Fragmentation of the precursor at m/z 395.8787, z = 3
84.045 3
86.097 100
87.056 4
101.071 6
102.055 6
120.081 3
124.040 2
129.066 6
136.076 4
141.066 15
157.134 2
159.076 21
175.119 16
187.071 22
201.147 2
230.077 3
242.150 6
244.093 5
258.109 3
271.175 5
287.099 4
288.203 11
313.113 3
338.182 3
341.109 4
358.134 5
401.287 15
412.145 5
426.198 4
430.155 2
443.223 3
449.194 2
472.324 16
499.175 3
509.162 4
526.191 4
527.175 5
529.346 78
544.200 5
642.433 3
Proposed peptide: GEAGDNIGALLR, probability 99%
Modifications: none | Elemental formula: C49H84N16O18 | Precursor error: -0.6 ppm | Bond coverage: 9 of 11 | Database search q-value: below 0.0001 | Precursor neutral mass: 1184.614 Da | Residues the ladder does not order: G1-E2, G4-D5
Ions assigned:
imm E-H2O 84.045
imm L/I 86.097
imm N 87.056
int(AG-CO) 101.071
imm E 102.055
int(AG) 129.066
a2 159.076
y1 175.119
b2 187.071
y3++ 201.147
int(DN) 230.077
int(IGA) 242.150
int(AGD) 244.093
b3 258.109
y2-NH3 271.175
int(GDN) 287.099
y2 288.203
int(AGDN) 358.134
y3 401.287
b5-H2O 412.145
b5 430.155
y4 472.324
b6-H2O 526.191
b6-NH3 527.175
y5 529.346
b6 544.200
y6 642.433

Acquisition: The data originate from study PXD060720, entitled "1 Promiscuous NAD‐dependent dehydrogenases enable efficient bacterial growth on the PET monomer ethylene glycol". Organism of origin: Paracoccus denitrificans SD1. Conditions of this sample: material: cells. The sample was digested using trypsin. Fragment spectra were generated by HCD and measured on Orbitrap Exploris 480.